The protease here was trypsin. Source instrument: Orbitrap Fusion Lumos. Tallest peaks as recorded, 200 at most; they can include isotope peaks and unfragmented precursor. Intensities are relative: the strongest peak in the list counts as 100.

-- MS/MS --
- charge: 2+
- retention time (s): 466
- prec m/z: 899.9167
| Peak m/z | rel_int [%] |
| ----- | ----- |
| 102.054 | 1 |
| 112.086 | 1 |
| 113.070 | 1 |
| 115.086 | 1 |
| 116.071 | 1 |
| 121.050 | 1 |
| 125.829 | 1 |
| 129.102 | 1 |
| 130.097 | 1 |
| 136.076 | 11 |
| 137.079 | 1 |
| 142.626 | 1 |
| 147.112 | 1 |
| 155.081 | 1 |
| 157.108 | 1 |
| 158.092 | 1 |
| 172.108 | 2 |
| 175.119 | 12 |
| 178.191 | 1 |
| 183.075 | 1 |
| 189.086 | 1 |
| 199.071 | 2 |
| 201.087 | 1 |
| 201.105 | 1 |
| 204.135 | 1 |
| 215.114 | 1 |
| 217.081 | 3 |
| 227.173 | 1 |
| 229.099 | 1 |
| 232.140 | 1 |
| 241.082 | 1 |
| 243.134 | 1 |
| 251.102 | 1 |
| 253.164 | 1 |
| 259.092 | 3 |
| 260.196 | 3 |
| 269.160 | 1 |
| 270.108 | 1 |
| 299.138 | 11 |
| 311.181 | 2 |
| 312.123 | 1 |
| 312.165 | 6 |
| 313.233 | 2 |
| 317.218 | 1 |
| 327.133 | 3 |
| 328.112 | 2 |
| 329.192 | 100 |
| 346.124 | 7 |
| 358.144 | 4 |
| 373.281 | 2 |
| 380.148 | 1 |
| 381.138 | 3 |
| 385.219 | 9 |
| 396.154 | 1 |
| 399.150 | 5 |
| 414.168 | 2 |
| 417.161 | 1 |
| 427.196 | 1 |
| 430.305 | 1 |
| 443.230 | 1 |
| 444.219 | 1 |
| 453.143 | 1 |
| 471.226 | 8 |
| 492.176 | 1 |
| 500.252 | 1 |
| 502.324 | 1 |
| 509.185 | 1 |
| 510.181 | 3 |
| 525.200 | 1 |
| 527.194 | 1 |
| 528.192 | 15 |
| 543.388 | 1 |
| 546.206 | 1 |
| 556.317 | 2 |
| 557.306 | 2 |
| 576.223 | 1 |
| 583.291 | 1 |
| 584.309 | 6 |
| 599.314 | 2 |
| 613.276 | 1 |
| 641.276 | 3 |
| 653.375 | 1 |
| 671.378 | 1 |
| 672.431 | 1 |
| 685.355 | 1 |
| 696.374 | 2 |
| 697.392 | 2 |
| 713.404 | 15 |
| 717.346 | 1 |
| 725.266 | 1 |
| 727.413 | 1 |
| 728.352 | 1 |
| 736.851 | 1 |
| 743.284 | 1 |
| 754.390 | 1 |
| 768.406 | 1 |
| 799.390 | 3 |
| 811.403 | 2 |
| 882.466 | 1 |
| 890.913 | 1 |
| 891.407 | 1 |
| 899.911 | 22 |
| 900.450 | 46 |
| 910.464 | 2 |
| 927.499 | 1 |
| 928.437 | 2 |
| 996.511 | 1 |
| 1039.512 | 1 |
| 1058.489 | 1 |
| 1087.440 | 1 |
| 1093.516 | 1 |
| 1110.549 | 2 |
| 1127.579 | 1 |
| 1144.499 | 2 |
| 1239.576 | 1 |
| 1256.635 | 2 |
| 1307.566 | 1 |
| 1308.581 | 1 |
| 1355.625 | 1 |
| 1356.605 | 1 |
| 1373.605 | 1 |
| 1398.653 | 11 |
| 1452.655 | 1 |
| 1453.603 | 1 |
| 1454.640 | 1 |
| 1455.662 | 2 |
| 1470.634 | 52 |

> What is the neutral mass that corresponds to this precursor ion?
Taking the proton mass 1.00728 off the m/z and then multiplying by 2 gives 1797.819 Da.

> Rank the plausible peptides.
1) YYSEEAEVDLRDPGR, 0.98

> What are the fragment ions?
329.192 is y(3) | 1470.634 is b(12) | 899.911 is parent^2 | 713.404 is y(6) | 175.119 is y(1) | 136.076 is immonium Y | 299.138 is a(2) | 385.219 is internal DLR | 346.124 is internal SEE | 312.165 is y(3)-NH3 | 217.081 is internal SE | 327.133 is b(2) | 259.092 is internal EE | 1455.662 is y(13)-NH3 | 811.403 is y(7)-NH3 | 1110.549 is y(10)-NH3 | 328.112 is internal SEE-H2O | 311.181 is y(3)-H2O | 696.374 is y(6)-NH3 | 199.071 is internal SE-H2O | 414.168 is b(3) | 1127.579 is y(10) | 927.499 is y(8) | 215.114 is y(2)-NH3 | 417.161 is internal SEEA | 1453.603 is b(12)-NH3 | 891.407 is parent-NH3^2 | 396.154 is b(3)-H2O | 1039.512 is y(9)-NH3 | 158.092 is y(1)-NH3 | 444.219 is y(4) | 736.851 is y(13)^2 | 112.086 is immonium R-NH3 | 189.086 is internal SE-CO | 155.081 is internal PG | 270.108 is internal DPG | 509.185 is internal YSEE | 427.196 is y(4)-NH3 | 583.291 is y(5)-NH3 | 251.102 is internal YS | 890.913 is parent-H2O^2 | 525.200 is b(4)-H2O | 157.108 is y(1)-H2O | 241.082 is internal EE-H2O | 232.140 is y(2) | 102.054 is immonium E | 743.284 is b(6) | 201.087 is internal EA | 183.075 is internal EA-H2O | 137.079 is immonium Y+i